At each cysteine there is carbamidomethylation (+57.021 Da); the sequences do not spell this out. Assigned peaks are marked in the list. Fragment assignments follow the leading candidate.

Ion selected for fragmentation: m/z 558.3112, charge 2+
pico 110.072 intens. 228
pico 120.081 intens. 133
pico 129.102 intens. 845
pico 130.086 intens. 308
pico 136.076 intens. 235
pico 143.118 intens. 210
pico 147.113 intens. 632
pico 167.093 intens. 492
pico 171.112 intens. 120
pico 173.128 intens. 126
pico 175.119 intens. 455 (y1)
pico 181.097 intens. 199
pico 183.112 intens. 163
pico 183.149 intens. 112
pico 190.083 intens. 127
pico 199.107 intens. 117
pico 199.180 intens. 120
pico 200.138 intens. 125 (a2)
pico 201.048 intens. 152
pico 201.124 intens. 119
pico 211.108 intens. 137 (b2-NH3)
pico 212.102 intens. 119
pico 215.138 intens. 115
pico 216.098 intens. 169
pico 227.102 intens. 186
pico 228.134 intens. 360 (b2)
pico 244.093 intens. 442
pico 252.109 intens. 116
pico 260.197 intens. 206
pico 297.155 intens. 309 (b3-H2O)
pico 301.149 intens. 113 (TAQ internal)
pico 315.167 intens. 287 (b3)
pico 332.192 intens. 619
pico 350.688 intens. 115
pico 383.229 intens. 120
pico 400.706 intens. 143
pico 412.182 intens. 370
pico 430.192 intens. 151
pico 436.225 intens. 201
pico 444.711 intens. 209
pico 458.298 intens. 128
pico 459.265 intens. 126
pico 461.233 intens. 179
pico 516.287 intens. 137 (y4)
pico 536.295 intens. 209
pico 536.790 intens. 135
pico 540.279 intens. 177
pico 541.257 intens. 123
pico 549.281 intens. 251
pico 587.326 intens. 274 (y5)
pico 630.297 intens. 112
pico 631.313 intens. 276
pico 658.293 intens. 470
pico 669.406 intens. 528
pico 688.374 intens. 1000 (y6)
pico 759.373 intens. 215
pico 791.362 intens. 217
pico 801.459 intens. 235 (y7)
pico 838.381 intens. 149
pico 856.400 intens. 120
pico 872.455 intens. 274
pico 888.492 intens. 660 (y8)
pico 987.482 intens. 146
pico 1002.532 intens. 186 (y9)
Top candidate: INSITAQNVR
Estimated probability: 99%
Explained intensity: 27%
Taxon: Tenebrio molitor
Neutral mass: 1114.608 Da
Order taken from the database: Q7-V9

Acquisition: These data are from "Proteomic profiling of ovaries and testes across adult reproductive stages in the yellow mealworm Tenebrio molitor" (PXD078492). The sample was prepared from Tenebrio molitor. The study profiles the proteomes of adult yellow mealworm gonads to follow reproductive ageing. Ovaries and testes were taken from one eclosion cohort at 1, 20 and 50 days after eclosion: newly emerged adults, peak oviposition and post-peak. The sample: material: ovary; time: 1 days post-eclosion. Peptides were generated by digestion with trypsin. Setup: Q Exactive HF, HCD.